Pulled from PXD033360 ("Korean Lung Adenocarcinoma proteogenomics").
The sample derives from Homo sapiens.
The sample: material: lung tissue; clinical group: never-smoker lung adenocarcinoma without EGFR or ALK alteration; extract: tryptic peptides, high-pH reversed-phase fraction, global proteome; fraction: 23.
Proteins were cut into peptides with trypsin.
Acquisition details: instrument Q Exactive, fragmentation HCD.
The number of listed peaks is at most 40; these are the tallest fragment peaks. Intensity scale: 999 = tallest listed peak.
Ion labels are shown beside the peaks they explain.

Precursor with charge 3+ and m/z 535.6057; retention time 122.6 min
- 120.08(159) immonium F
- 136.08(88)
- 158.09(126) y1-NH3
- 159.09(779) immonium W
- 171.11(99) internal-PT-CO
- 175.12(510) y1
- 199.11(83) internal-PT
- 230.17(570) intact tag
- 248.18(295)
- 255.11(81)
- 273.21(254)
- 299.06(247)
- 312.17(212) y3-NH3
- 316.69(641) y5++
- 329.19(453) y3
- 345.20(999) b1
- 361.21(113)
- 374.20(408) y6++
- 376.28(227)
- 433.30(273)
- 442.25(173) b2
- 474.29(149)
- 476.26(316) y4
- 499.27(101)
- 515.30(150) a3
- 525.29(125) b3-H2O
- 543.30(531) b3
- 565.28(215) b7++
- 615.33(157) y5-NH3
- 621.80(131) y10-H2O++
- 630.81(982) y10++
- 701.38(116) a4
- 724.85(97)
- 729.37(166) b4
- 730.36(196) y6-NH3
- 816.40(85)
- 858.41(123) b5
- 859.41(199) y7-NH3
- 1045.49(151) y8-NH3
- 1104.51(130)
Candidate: (tmt)-DPTWEDRFPGR - near certain
Modifications: a TMT 6/10/11-plex tag on the N-terminus
Matched intensity: 80%
Backbone bonds with an ion: 9 of 10
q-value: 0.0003
Source protein: All-trans-retinol 13,14-reductase (RETSAT, Q6NUM9)
Residues: 447-457
Species: Homo sapiens
Precursor neutral mass: 1603.795 Da
Order not shown by the fragments: P9-G10